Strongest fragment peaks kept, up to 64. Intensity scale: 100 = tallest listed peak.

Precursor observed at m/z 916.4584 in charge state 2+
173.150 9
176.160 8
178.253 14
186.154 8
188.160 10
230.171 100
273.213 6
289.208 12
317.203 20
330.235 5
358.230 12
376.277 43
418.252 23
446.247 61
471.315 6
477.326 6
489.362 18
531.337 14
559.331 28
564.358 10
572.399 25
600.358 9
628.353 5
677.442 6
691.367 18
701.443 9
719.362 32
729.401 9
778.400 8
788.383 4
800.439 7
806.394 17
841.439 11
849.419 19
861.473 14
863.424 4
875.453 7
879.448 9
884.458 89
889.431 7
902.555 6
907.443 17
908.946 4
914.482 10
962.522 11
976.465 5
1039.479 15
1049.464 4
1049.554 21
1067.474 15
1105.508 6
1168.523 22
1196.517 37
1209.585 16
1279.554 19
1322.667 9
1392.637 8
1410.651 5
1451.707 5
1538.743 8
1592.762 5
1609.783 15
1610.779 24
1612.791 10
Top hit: [+229.1629]-SELC[+57.0215]STC[+57.0215]EM[+15.9949]LK[+229.1629] (99%)
Calculated monoisotopic mass: 1830.8931 Da; Bonds covered: 10 of 10; Source protein: Transcriptional regulator, MerR family (Dhaf_4233, B8FUH0); Organism: Desulfitobacterium hafniense; Order not fixed by the main ion series: none
Assignments: 230.171 is whole tag | 289.208 is a1 | 317.203 is b1 | 376.277 is y1 | 418.252 is a2 | 446.247 is b2 | 489.362 is y2 | 531.337 is a3 | 559.331 is b3 | 572.399 is y3-CH4SO | 691.367 is a4 | 701.443 is y4-CH4SO | 719.362 is b4 | 778.400 is a5 | 788.383 is b5-H2O | 806.394 is b5 | 861.473 is y5-CH4SO | 879.448 is a6 | 884.458 is precursor-CH4SO²⁺ | 889.431 is b6-H2O | 907.443 is b6 | 962.522 is y6-CH4SO | 1039.479 is a7 | 1049.464 is b7-H2O | 1049.554 is y7-CH4SO | 1067.474 is b7 | 1168.523 is a8 | 1196.517 is b8 | 1209.585 is y8-CH4SO | 1279.554 is b9-CH4SO | 1322.667 is y9-CH4SO | 1392.637 is b10-CH4SO | 1451.707 is y10-CH4SO

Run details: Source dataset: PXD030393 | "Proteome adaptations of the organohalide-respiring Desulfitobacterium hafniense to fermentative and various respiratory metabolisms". The sample was obtained from Desulfitobacterium hafniense DCB-2. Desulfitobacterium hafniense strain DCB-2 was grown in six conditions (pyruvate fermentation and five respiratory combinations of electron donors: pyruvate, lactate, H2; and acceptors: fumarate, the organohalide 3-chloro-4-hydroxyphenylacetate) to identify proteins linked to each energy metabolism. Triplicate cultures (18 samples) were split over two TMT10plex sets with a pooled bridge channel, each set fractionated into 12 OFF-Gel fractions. The sample: strain: DCB-2; material: cells; extract: OFF-Gel peptide fraction; fraction: 02. Proteolysis: trypsin. MS instrument: Orbitrap Fusion Lumos | fragmentation: HCD.